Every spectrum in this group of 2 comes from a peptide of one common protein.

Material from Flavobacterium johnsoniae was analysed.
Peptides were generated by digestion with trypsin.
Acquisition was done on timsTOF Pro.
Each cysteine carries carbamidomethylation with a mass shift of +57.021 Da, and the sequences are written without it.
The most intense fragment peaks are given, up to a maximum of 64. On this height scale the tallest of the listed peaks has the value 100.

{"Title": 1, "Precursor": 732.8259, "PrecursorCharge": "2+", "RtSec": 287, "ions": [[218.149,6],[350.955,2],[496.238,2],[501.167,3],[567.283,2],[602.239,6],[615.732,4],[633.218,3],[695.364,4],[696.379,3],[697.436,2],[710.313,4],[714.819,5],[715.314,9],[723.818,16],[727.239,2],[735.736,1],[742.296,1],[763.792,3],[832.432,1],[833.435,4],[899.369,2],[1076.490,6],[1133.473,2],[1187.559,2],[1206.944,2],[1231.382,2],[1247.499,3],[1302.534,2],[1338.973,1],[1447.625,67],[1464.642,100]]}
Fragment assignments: 218.15 = y2 +AK | 496.24 = y4 +YD | 567.28 = y5 +A | 695.36 = y6 +K | 832.43 = y7 +H | 1076.49 = y9 +ED | 633.22 = b5 | 1247.50 = b10 | 501.17 = b4-17 | 615.73 = b10-17^2+ | 723.82 = parent-18^2+ | 1464.64 = parent
ID: QMEEDHKAYDAK
Reliability: 0.99
Not ruled out: nothing close

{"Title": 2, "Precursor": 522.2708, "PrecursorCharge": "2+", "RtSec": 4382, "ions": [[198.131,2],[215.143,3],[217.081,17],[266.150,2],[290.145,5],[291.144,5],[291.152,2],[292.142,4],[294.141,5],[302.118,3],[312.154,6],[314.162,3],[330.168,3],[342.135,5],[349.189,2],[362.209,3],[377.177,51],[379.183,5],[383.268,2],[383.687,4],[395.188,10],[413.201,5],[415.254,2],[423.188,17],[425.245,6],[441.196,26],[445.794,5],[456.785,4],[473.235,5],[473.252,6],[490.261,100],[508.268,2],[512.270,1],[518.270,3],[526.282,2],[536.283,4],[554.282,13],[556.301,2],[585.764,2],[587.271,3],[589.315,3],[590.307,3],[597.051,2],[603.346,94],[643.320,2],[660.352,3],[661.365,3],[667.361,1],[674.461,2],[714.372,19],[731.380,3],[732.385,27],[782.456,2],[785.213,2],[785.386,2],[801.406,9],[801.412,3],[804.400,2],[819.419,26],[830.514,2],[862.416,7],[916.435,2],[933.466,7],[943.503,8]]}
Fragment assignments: 290.15 = y2 +DR | 377.18 = y3 +S | 490.26 = y4 +L | 603.35 = y5 +L | 732.39 = y6 +E | 819.42 = y7 +S | 312.15 = b3 +[Gln->pyro-Glu]-QIS | 441.20 = b4 +E | 554.28 = b5 +L | 667.36 = b6 +L | 473.24 = y4-17 | 714.37 = y6-18 | 801.41 = y7-18 | 294.14 = b3-18 | 423.19 = b4-18 | 413.20 = a4 | 217.08 = SE internal | 330.17 = ISE internal
ID: [Gln->pyro-Glu]-QISELLSDR
Reliability: 0.99
Not ruled out: nothing close

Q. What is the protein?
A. LTXXQ motif family protein (SAMN05444388_11379, A0A1M5UB45).

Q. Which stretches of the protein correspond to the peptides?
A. QISELLSDR (165-173), QMEEDHKAYDAK (202-213).

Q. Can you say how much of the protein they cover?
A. 21 of 245 amino acid residues (9%).